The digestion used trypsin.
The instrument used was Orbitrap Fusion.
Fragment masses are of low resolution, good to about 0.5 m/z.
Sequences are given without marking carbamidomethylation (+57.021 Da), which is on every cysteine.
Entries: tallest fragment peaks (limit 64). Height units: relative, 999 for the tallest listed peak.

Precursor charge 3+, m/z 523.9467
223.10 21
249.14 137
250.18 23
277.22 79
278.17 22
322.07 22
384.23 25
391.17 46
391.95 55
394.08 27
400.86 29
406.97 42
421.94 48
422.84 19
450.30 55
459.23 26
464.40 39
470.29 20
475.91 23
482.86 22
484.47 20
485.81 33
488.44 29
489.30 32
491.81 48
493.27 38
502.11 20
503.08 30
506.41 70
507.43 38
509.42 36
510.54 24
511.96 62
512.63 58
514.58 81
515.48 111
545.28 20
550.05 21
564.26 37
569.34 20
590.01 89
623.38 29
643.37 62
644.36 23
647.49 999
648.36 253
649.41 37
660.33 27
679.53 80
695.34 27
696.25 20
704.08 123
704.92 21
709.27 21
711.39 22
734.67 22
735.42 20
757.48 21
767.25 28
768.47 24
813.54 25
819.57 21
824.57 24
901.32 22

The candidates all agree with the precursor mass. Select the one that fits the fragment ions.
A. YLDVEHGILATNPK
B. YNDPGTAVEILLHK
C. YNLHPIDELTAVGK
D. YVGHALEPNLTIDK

YLDVEHGILATNPK, listed as A.

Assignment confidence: 0.95
Identified fragments: a2 (249.14) | b2 (277.22) | y4 (459.23) | y11(2+) (590.01) | y6 (643.37) | y6 13C (644.36) | y12(2+) (647.49) | y13(2+) (704.08) | b6 (757.48) | y8 (813.54)